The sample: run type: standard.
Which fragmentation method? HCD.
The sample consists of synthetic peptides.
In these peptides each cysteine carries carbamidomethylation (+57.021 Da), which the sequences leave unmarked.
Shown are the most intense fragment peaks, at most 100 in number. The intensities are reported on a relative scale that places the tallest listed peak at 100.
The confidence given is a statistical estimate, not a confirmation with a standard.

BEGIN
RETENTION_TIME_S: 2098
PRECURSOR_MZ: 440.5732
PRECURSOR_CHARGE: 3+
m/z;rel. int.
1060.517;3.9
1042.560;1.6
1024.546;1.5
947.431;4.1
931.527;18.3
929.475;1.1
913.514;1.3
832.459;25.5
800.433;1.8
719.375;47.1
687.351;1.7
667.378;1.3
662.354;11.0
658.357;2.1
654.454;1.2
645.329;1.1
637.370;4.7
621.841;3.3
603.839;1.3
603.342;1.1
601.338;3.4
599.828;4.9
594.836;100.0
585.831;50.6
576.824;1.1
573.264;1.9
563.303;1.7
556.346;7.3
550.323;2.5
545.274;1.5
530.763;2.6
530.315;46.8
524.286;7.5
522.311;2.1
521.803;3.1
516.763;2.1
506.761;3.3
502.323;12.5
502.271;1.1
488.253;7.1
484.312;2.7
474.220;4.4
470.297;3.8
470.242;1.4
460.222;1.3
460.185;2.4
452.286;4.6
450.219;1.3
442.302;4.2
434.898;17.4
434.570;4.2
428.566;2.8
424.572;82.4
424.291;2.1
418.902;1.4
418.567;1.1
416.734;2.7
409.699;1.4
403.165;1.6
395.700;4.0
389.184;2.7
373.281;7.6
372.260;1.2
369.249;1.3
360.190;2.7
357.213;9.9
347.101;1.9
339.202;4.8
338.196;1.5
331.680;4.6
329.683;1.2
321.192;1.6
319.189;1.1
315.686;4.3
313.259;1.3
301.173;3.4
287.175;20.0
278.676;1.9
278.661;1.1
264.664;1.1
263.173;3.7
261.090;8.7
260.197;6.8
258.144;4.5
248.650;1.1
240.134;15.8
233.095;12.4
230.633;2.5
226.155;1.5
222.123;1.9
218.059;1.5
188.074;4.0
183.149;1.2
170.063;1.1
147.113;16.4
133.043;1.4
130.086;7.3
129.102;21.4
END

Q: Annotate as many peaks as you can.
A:
  147.11 y1
  260.20 y2
  373.28 y3
  502.32 y4
  662.35 y5
  331.68 y5++
  719.38 y6
  360.19 y6++
  832.46 y7
  416.73 y7++
  931.53 y8
  530.32 y9++
  594.84 y10++
  261.09 b2
  389.18 b3
  488.25 b4
  601.34 b5
  301.17 b5++
  658.36 b6
  329.68 b6++
  409.70 b7++
  947.43 b8
  474.22 b8++
  1060.52 b9
  530.76 b9++
  129.10 y1-H2O
  130.09 y1-NH3
  484.31 y4-H2O
  645.33 y5-NH3
  913.51 y8-H2O
  521.80 y9-NH3++
  585.83 y10-H2O++
  470.24 b4-H2O
  233.10 a2
  434.57 precursor-H2O+++
  434.90 precursor-NH3+++
  218.06 internal-GC
  240.13 internal-EK-H2O
  258.14 internal-EK
  339.20 internal-EKV-H2O
  347.10 internal-GCE
  357.21 internal-EKV
  403.17 internal-CEL
  460.19 internal-LGCE
  470.30 internal-EKVL
  133.04 imm C(cam)

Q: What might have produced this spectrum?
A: MEKVLGCELLK
Match confidence: almost certain

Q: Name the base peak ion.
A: Peak at m/z 594.836, assigned y10++: the last 10 residues (EKVLGCELLK), charge 2+.